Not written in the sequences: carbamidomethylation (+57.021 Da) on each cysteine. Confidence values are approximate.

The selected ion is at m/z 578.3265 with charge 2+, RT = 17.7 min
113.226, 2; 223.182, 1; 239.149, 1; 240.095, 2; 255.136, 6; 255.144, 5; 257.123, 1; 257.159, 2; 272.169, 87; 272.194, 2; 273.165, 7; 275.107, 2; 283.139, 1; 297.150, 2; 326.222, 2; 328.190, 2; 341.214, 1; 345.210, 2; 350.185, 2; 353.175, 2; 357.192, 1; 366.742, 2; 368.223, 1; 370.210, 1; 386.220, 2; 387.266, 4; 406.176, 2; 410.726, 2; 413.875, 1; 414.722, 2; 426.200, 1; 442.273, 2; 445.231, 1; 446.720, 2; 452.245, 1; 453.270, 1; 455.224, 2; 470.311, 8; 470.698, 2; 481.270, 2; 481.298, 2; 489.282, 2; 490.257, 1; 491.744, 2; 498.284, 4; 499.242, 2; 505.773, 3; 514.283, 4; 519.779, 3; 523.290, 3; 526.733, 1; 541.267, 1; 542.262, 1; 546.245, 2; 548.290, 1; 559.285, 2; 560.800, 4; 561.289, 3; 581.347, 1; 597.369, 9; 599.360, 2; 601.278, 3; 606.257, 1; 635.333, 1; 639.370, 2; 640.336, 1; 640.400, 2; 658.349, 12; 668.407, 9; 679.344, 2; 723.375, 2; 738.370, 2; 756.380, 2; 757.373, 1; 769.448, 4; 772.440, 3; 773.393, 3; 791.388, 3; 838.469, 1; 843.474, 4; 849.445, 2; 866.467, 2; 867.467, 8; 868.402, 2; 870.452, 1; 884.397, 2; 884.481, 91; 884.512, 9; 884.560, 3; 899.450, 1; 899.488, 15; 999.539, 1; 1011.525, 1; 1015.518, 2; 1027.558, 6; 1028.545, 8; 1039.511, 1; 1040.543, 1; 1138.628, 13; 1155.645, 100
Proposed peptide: KQGALVATDPR (0.99)
Molecular formula: C49H86N16O16
Calculated monoisotopic mass: 1154.6408 Da
Precursor error: -2.0 ppm
Bond coverage: 8 of 10
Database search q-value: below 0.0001
Protein: Zinc dependent phospholipase C/S1-P1 nuclease-family protein (CCNA_01183, A0A0H3C6P5)
Position in protein: 274-284
Precursor neutral mass: 1154.638 Da
Order not fixed by the main ion series: G3-A4, P10-R11
Assignments:
ion	m/z
b2-H2O+	239.149
y2-NH3+	255.144
QGA internal	257.123
b2+	257.159
y2+	272.169
b3-NH3+	297.150
GALV internal	341.214
y7++	386.220
b5-NH3+	481.270
y10-NH3++	505.773
y10++	514.283
y5-H2O+	541.267
y5-NH3+	542.262
y5+	559.285
b6+	597.369
y6-H2O+	640.336
y6+	658.349
b7+	668.407
b8+	769.448
b9-H2O+	866.467
b9-NH3+	867.467
b9+	884.481
y9+	899.488
y10+	1027.558
parent+	1155.645

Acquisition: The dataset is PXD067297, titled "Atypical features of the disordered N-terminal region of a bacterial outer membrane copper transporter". The sample analysed here came from Caulobacter vibrioides NA1000. Experimental condition: strain: NA1000; medium: PYE. Cleavage enzyme: trypsin. Instrument for these spectra: timsTOF Pro.